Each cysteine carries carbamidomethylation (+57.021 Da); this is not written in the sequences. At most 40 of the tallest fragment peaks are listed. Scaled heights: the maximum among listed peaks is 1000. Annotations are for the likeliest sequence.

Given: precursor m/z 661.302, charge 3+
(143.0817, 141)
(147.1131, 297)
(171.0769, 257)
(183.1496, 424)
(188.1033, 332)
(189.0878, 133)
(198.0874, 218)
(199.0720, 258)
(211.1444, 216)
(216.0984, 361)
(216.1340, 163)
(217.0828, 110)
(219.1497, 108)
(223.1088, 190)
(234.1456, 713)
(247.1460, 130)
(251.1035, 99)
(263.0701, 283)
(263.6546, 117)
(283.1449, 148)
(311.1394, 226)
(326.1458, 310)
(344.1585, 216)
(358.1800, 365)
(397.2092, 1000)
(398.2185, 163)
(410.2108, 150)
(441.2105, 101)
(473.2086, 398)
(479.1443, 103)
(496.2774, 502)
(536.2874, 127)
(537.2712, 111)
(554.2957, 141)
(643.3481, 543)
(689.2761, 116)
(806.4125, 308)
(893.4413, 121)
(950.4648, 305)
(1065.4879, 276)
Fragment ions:
147.1131: y1
234.1456: y2
397.2092: y3
496.2774: y4
643.3481: y5
806.4125: y6
893.4413: y7
950.4648: y8
1065.4879: y9
216.0984: b2
344.1585: b3
441.2105: b4
554.2957: b5
216.1340: y2-H2O
198.0874: b2-H2O
199.0720: b2-NH3
326.1458: b3-H2O
536.2874: b5-H2O
537.2712: b5-NH3
188.1033: a2
183.1496: internal-PI-CO
189.0878: internal-N[Deamidated]T-CO
211.1444: internal-PI
217.0828: internal-N[Deamidated]T
219.1497: internal-FV-CO
223.1088: internal-SY-CO
247.1460: internal-FV
251.1035: internal-SY
263.0701: internal-M[Oxidation]N[Deamidated]
283.1449: internal-YF-CO
311.1394: internal-YF
358.1800: internal-PIM[Oxidation]
410.2108: internal-YFV
473.2086: internal-PIM[Oxidation]N[Deamidated]
479.1443: internal-M[Oxidation]N[Deamidated]TN[Deamidated]
689.2761: internal-PIM[Oxidation]N[Deamidated]TN[Deamidated]
398.2185: y3 isotope
Candidate peptides:
* NTQPIM[Oxidation]N[Deamidated]TN[Deamidated]GSYFVYSK | high
Calculated mass: 1980.8775 Da
Intensity explained: 95%
Cleavages seen: 13 of 16

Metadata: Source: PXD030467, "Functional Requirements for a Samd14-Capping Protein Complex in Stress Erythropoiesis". HA-agarose pulldown from NP-40 lysates, SDS-PAGE in-gel reduction, alkylation, trypsin digestion; LC-MS/MS on a 2 h gradient, Waters CSH C18 column, U3000 nanoRSLC coupled to Q Exactive HF. Sample details: organism: Mus musculus; material: G1E-ΔEnh cells, anti-HA pulldown.